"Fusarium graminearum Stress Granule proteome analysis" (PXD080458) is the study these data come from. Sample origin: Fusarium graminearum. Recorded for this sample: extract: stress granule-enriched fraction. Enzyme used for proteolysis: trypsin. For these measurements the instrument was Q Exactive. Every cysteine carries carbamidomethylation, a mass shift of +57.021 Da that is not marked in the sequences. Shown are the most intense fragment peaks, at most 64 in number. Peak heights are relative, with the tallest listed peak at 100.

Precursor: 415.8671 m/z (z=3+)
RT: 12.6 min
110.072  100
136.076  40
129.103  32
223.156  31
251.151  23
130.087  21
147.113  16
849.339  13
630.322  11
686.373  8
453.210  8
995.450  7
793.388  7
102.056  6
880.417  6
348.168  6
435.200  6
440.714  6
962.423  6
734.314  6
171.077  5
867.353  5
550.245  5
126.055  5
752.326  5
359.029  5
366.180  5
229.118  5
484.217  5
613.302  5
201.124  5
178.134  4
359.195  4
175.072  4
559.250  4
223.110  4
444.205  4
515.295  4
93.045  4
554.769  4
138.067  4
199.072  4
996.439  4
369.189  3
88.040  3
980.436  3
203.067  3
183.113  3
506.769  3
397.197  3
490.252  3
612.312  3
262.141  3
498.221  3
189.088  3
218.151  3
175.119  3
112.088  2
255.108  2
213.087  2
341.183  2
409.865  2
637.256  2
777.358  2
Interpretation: HLDSYDRPDK (confident, 99%)
PTMs: none | Chemical formula: C53H80N16O19 | Cleavages seen: 9 of 9 | Residues whose order the peaks leave open: none
Labelled peaks:
imm. D 88.040
imm. H 110.072
imm. R-NH3 112.088
y1-H2O 129.103
y1-NH3 130.087
imm. Y 136.076
y1 147.113
internal DS-CO 175.072
internal LD-CO 201.124
internal DS 203.067
internal PD 213.087
a2 223.156
internal LD 229.118
b2 251.151
y2 262.141
y3-H2O 341.183
b3-H2O 348.168
y3 359.195
b3 366.180
internal DRP 369.189
y6^2 397.197
precursor-H2O^3 409.865
b4-H2O 435.200
y7^2 440.714
b7^2 444.205
b4 453.210
b8-NH3^2 484.217
y4 515.295
b9^2 550.245
y9^2 554.769
y5-H2O 612.312
y5-NH3 613.302
y5 630.322
y6 793.388
y7 880.417
y8 995.450